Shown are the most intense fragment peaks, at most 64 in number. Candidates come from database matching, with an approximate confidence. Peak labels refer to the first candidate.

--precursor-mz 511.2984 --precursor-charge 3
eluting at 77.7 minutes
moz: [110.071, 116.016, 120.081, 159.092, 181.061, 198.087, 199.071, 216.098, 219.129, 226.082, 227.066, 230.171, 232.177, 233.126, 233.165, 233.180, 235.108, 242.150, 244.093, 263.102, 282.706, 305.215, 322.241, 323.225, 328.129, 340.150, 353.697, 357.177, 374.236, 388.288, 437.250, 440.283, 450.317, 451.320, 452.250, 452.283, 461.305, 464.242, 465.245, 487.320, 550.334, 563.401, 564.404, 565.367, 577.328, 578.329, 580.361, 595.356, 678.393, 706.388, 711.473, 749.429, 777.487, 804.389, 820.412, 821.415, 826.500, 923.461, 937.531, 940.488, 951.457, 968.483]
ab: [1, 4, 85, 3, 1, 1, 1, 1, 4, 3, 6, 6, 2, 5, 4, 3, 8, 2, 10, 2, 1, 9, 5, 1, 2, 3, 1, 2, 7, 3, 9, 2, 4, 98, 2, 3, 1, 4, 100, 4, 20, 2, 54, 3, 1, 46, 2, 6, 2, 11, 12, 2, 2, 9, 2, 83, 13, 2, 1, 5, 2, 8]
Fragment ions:
ion	m/z
y1	451.32
y2	564.40
y2^2	282.71
y3	711.47
y4	826.50
b1	465.25
b2	578.33
b3	706.39
b4	821.42
b5	968.48
y5-NH3	937.53
b4-NH3	804.39
b5-NH3	951.46
a1	437.25
a2	550.33
a3	678.39
a5	940.49
QD-CO internal	216.10
DF-CO internal	235.11
IQ internal	242.15
QD internal	244.09
DF internal	263.10
IQD internal	357.18
imm. F	120.08
whole tag	305.22
Putative peptide: [TMTpro]-C[Carbamidomethyl]IQDFLK[TMTpro]
Confidence in the match: firm
Modifications: a TMTpro tag on the N-terminus, carbamidomethylation on C1 and a TMTpro tag on K7
Molecular formula: C57[13C]14H116N12[15N]4O18S
Monoisotopic mass: 1530.8725 Da
Mass error: +0.5 ppm
Backbone bonds with an ion: 6 of 6
Neutral mass: 1530.873 Da

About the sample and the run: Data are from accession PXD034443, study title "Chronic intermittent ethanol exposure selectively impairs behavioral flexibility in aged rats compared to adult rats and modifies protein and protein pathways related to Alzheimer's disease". The sample was sourced from Rattus norvegicus. The protein sample was treated with trypsin for digestion. Tandem mass spectra were obtained on Q Exactive HF.